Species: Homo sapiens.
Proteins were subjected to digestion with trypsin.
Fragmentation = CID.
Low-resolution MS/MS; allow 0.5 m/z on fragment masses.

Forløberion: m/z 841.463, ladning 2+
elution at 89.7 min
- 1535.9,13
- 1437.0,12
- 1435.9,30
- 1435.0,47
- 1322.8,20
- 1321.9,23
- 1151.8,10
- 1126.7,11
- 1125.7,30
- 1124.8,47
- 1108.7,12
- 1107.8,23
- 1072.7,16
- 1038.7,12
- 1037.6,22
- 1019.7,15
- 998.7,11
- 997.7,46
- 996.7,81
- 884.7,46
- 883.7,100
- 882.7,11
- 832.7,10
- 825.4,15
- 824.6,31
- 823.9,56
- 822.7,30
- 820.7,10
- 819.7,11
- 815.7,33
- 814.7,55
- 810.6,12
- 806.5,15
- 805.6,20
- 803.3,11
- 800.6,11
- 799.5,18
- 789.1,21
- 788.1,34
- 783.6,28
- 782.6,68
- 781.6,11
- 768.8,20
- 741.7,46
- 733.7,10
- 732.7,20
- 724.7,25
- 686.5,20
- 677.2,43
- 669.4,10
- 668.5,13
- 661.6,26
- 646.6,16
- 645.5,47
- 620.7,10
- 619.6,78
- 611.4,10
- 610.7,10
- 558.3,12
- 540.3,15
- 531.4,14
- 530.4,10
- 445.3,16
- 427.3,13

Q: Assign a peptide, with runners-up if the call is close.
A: SLEDLQLTHNK(+42.01)ITK (0.90)

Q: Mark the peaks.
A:
y7 883.7
y8 996.7
y10(2+) 619.6
y6 782.6
y5 645.5
b12 1435.0
y9 1124.8
y8 isotope 997.7
y12(2+) 741.7
y7 isotope 884.7
y11(2+) 677.2
y9 isotope 1125.7
b12 isotope 1435.9
y6 isotope 783.6
b11(2+) 661.6
b11 1321.9
b9 1037.6
b11 isotope 1322.8
b6 686.5
b7 799.5
y5 isotope 646.6
b4 445.3
b9-H2O 1019.7
b5-H2O 540.3
y4 531.4
b13 1535.9
b4-H2O 427.3
b5 558.3
b9 isotope 1038.7
b8-H2O 882.7
b7-H2O 781.6
b7 isotope 800.6
precursor-H2O(2+) 832.7
b10 1151.8
a5 530.4

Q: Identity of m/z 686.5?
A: m/z 686.5, ion b6, the first 6 residues (SLEDLQ), charge 1+.

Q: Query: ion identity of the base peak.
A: At m/z 883.7: y7, corresponding to the last 7 residues (THNKITK), charge 1+.

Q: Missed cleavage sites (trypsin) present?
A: No site was missed.